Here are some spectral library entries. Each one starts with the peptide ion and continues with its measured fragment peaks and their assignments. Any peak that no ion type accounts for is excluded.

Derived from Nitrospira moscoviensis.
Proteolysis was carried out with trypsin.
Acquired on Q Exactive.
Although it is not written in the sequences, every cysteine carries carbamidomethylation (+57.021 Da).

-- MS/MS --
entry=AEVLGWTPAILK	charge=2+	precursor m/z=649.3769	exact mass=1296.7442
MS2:
    102.055 / 11 imm E
    129.102 / 36 y1-H2O
    130.086 / 13 y1-NH3
    147.112 / 23 y1
    159.090 / 15 imm W
    173.091 / 25 a2
    201.086 / 100 b2
    260.195 / 13 y2
    270.143 / 4 internal TPA
    272.158 / 6 a3
    282.180 / 24 internal PAI
    300.154 / 38 b3
    373.279 / 5 y3
    395.263 / 4 internal PAIL
    541.370 / 30 y5
    642.412 / 13 y6
    885.512 / 24 y8
Confidence: confident